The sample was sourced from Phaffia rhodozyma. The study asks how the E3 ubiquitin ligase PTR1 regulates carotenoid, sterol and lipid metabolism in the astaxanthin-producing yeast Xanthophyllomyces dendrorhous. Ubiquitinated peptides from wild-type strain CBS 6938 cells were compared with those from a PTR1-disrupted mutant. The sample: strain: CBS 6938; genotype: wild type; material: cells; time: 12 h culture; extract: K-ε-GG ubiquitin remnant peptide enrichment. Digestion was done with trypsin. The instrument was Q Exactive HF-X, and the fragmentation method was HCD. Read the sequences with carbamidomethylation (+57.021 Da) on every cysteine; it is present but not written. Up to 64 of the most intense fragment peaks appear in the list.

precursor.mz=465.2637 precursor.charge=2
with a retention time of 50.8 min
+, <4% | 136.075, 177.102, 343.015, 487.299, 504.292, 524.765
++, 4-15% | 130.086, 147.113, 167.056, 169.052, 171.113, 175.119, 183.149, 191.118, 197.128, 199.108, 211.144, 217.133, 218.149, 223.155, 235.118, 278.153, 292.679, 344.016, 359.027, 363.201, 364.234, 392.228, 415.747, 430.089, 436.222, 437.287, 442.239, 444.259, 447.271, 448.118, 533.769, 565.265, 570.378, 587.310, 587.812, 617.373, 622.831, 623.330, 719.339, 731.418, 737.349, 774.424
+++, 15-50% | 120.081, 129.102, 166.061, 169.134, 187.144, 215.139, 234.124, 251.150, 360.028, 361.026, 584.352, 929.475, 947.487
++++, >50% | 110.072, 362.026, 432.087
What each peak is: y1 +R = 175.119 | y4 +IQA = 487.299 | y5 +P = 584.352 | y5 2+ = 292.679 | y6 +F = 731.418 | b2 +TP = 199.108 | a2 = 171.113 | F immonium = 120.081
Top hit: TPFPIQAR
Posterior probability: 90%
Other contenders: nothing close
Mods: none; Chemical formula: C43H68N12O11; Share of listed intensity explained: 13%; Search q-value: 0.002